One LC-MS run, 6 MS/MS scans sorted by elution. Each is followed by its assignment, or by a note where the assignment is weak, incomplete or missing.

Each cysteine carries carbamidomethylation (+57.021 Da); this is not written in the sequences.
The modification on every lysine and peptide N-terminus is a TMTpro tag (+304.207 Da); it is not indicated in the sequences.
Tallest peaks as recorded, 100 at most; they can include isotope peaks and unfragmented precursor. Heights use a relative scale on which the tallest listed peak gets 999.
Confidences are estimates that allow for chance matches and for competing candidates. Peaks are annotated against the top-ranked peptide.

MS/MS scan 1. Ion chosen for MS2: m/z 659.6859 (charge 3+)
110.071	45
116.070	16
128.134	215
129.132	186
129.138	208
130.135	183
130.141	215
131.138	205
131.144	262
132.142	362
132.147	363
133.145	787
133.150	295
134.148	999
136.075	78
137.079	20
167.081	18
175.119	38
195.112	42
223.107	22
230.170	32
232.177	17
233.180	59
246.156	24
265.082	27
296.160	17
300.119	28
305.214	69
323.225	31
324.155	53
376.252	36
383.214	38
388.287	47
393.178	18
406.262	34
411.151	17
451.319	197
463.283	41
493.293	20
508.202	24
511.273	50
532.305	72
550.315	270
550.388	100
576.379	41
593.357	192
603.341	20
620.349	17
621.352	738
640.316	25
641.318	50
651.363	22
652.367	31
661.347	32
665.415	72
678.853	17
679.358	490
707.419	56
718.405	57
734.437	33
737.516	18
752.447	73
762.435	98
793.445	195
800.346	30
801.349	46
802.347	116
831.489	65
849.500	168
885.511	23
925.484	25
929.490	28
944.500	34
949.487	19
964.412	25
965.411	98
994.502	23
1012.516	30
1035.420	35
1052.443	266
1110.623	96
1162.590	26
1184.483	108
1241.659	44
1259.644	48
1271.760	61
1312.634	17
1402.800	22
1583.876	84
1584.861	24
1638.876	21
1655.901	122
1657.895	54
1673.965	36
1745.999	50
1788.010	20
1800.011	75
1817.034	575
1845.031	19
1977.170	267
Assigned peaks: 451.319: y1; 550.388: y2; 665.415: y3; 752.447: y4; 849.500: y5; 1162.590: y8; 1259.644: y9; 678.853: y10²⁺; 406.262: b1; 493.293: b2; 550.315: b3; 621.352: b4; 718.405: b5; 944.500: b7; 1312.634: b11; 734.437: y4-H2O; 831.489: y5-H2O; 929.490: y6-NH3; 532.305: b3-H2O; 603.341: b4-H2O; 593.357: a4; 300.119: internal PSD; 324.155: internal PPE; 411.151: internal PESN(-nh3); 508.202: internal PPESN(-nh3); 305.214: cleaved tag; 128.134: reporter; 129.132: reporter; 129.138: reporter; 130.135: reporter; 130.141: reporter; 131.138: reporter; 131.144: reporter; 132.142: reporter; 132.147: reporter; 133.145: reporter; 133.150: reporter; 134.148: reporter
Call: TSGAPPESN(-nh3)PSDVK
Estimated confidence: 75%

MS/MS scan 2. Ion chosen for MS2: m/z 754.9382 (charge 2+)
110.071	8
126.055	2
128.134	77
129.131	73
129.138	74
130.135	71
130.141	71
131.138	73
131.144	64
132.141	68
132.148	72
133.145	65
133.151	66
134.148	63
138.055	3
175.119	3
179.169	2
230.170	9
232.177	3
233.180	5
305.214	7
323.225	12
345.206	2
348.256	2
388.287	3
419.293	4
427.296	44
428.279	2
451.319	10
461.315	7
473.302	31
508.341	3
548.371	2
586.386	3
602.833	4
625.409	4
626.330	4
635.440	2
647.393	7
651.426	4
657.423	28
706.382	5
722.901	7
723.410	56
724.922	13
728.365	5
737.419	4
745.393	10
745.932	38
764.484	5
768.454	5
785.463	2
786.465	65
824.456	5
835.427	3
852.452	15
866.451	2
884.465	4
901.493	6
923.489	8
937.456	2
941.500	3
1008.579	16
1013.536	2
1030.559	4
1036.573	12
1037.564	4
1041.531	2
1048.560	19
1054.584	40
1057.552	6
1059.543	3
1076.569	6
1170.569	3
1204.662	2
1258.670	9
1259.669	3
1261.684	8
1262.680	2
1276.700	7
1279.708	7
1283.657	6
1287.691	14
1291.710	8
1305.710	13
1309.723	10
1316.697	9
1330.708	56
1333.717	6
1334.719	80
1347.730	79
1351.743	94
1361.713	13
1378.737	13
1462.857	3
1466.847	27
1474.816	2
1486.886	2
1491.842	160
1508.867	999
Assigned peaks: -
Call: unidentified

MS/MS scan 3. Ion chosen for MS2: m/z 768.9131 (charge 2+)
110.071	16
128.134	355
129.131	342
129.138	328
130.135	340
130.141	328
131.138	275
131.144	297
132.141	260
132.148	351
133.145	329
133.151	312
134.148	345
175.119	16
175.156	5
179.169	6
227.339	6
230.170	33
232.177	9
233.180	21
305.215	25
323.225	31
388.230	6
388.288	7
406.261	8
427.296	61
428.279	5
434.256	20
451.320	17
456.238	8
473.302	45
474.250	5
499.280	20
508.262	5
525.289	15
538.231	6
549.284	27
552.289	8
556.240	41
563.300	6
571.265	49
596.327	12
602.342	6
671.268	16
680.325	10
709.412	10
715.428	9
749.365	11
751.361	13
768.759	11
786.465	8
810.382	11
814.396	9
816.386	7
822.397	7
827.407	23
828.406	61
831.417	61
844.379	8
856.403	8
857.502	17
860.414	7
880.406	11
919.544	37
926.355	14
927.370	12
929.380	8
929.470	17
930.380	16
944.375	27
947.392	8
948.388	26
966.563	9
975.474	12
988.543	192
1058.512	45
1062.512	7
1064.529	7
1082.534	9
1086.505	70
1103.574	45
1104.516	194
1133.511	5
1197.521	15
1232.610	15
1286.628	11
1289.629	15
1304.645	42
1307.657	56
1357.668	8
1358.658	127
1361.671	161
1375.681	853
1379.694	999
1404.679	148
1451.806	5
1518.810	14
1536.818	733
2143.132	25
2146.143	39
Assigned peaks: 451.320: y1; 602.342: y2; 715.428: y3; 786.465: y4; 857.502: y5; 988.543: y6; 1103.574: y7; 552.289: y7²⁺; 434.256: b1; 549.284: b2; 680.325: b3; 751.361: b4; 822.397: b5; 1086.505: b7; 406.261: a1; 1058.512: a7; 1536.818: precursor; 305.215: cleaved tag; 128.134: reporter; 129.131: reporter; 129.138: reporter; 130.135: reporter; 130.141: reporter; 131.138: reporter; 131.144: reporter; 132.141: reporter; 132.148: reporter; 133.145: reporter; 133.151: reporter; 134.148: reporter
Call: EDMAALEK with a sodium ion in place of a proton (+21.982 Da); the site is not settled
Estimated confidence: 40%

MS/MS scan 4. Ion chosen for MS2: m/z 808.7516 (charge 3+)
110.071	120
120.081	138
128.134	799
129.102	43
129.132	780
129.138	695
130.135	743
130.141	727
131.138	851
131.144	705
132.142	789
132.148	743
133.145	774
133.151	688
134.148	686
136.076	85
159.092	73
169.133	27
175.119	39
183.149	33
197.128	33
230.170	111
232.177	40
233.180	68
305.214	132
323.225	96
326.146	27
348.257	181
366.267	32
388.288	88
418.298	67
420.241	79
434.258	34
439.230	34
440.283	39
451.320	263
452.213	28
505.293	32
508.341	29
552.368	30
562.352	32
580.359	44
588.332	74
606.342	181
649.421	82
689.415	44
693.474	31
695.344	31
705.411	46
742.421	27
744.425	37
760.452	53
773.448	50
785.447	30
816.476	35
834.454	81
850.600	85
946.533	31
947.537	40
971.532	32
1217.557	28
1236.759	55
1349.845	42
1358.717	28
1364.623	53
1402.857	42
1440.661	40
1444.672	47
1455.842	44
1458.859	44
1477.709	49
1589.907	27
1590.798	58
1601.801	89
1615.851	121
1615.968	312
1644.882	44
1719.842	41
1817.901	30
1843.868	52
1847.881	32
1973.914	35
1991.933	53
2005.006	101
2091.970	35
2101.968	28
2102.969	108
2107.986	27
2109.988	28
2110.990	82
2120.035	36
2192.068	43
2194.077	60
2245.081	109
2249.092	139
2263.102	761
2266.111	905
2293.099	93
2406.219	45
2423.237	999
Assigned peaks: 451.320: y1; 580.359: y2; 1217.557: y7; 1364.623: y8; 1477.709: y9; 1590.798: y10; 1719.842: y11; 2005.006: y14; 420.241: b1; 606.342: b3; 705.411: b4; 834.454: b5; 947.537: b6; 1358.717: b9; 1601.801: b11; 1973.914: b14; 562.352: y2-H2O; 588.332: b3-H2O; 120.081: imm(F); 305.214: cleaved tag; 128.134: reporter; 129.132: reporter; 129.138: reporter; 130.135: reporter; 130.141: reporter; 131.138: reporter; 131.144: reporter; 132.142: reporter; 132.148: reporter; 133.145: reporter; 133.151: reporter; 134.148: reporter
Call: DSVVEILFEQDNEEK, carrying a sodium ion in place of a proton (+21.982 Da) at an undetermined site
Estimated confidence: 90%

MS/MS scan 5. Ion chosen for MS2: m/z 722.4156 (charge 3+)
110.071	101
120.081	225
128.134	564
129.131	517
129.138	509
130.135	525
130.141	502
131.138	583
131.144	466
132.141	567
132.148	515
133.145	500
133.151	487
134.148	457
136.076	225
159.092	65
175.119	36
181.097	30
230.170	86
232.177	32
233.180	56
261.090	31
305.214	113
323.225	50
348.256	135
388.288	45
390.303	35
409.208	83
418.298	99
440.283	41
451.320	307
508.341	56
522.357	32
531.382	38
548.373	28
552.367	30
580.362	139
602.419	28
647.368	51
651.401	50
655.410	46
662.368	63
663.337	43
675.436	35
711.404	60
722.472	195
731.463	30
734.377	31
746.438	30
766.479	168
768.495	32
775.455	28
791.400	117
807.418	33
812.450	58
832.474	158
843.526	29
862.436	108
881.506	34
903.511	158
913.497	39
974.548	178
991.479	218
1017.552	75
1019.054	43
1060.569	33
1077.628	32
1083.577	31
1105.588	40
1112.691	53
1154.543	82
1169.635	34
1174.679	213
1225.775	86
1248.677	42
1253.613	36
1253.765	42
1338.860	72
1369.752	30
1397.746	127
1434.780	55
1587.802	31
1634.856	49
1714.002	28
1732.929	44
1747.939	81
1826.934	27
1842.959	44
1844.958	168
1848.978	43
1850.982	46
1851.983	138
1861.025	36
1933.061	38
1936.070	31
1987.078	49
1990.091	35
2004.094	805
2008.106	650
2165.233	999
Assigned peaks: 451.320: y1; 508.341: y2; 655.410: y3; 768.495: y4; 1248.677: y8; 1434.780: y10; 1634.856: y12; 1747.939: y13; 418.298: b1; 531.382: b2; 602.419: b3; 731.463: b4; 1397.746: b10; 390.303: a1; 1369.752: a10; 2165.233: precursor; 120.081: imm(F); 305.214: cleaved tag; 128.134: reporter; 129.131: reporter; 129.138: reporter; 130.135: reporter; 130.141: reporter; 131.138: reporter; 131.144: reporter; 132.141: reporter; 132.148: reporter; 133.145: reporter; 133.151: reporter; 134.148: reporter
Call: LLAESVTEVEIFGK + a sodium ion in place of a proton (+21.982 Da) (site open)
Estimated confidence: 40%

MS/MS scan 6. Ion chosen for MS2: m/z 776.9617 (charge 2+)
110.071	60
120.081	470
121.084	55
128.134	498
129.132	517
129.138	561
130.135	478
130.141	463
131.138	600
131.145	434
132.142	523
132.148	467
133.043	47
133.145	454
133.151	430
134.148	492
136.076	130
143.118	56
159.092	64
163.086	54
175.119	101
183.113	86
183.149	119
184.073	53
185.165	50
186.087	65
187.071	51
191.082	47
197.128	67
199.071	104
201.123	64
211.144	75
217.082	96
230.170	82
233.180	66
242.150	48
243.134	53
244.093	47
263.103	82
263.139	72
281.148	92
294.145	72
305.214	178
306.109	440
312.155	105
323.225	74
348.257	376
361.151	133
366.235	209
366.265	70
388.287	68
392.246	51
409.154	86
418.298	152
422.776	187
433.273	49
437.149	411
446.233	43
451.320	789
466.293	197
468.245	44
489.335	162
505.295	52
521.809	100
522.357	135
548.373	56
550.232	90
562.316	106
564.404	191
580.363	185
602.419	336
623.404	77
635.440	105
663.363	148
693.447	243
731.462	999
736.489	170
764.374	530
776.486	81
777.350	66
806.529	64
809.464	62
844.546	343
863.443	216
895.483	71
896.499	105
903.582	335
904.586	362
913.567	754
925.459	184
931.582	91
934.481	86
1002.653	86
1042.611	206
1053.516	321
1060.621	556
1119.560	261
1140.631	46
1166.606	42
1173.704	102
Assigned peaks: 281.148: y2; 418.298: b1; 489.335: b2; 602.419: b3; 731.462: b4; 844.546: b5; 931.582: b6; 1060.621: b7; 1173.704: b8; 263.139: y2-H2O; 913.567: b6-H2O; 1042.611: b7-H2O; 903.582: a6; 136.076: imm(Y); 305.214: cleaved tag; 128.134: reporter; 129.132: reporter; 129.138: reporter; 130.135: reporter; 130.141: reporter; 131.138: reporter; 131.145: reporter; 132.142: reporter; 132.148: reporter; 133.145: reporter; 133.151: reporter; 134.148: reporter; 904.586: a6 13C
Call: IALELSELVVY
Estimated confidence: 99%

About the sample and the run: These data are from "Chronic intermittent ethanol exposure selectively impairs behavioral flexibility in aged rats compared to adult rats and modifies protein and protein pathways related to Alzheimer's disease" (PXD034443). In terms of species, the sample is from Rattus norvegicus. The sample: material: hippocampus; time: aged (70 weeks old at start); tmt mix: ethanol gavage and water gavage rats; fraction: 17. Digestion was done with trypsin. The instrument used was Q Exactive HF.